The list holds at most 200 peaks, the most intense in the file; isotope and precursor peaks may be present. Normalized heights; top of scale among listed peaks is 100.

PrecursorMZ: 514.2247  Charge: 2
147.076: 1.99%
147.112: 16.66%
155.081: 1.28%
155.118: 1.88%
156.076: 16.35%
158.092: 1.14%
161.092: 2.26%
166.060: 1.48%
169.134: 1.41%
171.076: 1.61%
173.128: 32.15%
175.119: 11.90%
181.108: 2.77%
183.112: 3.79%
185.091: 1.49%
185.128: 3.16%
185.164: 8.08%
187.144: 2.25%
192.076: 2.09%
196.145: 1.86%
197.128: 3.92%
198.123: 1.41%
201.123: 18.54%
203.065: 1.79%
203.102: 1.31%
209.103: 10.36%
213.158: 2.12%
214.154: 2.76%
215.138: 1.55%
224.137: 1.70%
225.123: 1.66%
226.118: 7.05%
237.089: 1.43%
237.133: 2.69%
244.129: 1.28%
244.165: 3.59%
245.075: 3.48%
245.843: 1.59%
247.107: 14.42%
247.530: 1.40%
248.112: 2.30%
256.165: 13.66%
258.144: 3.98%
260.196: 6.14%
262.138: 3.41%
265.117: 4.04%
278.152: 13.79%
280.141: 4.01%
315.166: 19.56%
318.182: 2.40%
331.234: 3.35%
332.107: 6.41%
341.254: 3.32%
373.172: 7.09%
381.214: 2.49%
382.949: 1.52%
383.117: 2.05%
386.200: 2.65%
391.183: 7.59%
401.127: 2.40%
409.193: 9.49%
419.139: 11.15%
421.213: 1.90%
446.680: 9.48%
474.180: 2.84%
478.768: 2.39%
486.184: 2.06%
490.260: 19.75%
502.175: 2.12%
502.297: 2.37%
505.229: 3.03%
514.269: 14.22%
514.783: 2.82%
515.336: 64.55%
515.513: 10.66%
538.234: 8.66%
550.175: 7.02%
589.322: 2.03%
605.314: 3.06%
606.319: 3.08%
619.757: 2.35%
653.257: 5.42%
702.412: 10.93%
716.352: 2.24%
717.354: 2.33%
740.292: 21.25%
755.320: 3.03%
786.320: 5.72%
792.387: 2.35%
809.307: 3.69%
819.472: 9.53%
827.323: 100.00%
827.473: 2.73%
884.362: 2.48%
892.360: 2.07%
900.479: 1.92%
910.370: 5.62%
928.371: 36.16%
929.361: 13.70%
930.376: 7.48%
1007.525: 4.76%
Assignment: VTSSDEMMK
Estimated confidence: 99%
Chemical formula: C40H70N10O17S2
Theoretical neutral mass: 1026.4362 Da
Precursor mass error: -1.3 ppm
Bond coverage: 8 of 8
Neutral mass: 1026.435 Da
Fragment matches:
147.112,y1
278.152,y2
409.193,y3
538.234,y4
653.257,y5
740.292,y6
827.323,y7
928.371,y8
201.123,b2
391.183,y3-H2O
809.307,y7-H2O
183.112,b2-H2O
173.128,a2
203.065,SD internal
245.075,DE internal
332.107,SDE internal
419.139,SSDE internal

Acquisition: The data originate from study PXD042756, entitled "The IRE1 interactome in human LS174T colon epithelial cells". The analysed material came from Homo sapiens. Recorded for this sample: strain: LS174T; material: colon epithelial cell line. The proteins were cleaved with trypsin. For these measurements the instrument was Q Exactive. Fragments with a clear isotope pattern were recalculated as singly charged ions.